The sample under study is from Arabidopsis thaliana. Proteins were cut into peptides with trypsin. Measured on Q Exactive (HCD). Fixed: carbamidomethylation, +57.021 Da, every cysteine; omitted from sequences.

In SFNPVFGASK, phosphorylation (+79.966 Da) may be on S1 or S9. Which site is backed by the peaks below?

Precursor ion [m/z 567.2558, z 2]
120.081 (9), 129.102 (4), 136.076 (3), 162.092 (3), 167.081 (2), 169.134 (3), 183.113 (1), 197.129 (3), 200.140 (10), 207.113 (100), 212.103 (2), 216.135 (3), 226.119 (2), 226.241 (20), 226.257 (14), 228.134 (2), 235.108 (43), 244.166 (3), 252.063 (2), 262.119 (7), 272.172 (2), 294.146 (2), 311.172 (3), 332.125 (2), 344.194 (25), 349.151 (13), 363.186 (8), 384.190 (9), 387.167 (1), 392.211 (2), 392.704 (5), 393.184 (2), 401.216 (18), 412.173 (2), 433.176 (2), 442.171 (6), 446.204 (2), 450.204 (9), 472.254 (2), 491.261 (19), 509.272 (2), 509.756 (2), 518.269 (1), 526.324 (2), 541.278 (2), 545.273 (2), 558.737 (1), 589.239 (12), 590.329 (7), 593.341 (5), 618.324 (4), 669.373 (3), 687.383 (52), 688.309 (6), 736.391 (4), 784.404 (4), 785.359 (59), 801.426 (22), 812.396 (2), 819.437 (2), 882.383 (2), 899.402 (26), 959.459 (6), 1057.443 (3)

Localized to S9: SFNPVFGAS(+79.97)K. b2 at 235.108, y7 at 785.359 and y8 at 899.402: consistent with S9, not with S1.

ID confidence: secure
Ions assigned: 442.17 y4 | 589.24 y5 | 688.31 y6 | 785.36 y7 | 393.18 y7(2+) | 899.40 y8 | 450.20 y8(2+) | 235.11 b2 | 349.15 b3 | 446.20 b4 | 545.27 b5 | 129.10 y1-H2O | 216.14 y2-H3PO4 | 344.19 y4-H3PO4 | 491.26 y5-H3PO4 | 590.33 y6-H3PO4 | 687.38 y7-H3PO4 | 801.43 y8-H3PO4 | 882.38 y8-NH3 | 401.22 y8-H3PO4(2+) | 332.13 b3-NH3 | 207.11 a2 | 518.27 prec-H3PO4(2+) | 558.74 prec-NH3(2+) | 169.13 int PV-CO | 197.13 int PV | 212.10 int NP | 262.12 int FN | 311.17 int NPV | 472.25 int PVFGA | 120.08 Imm-F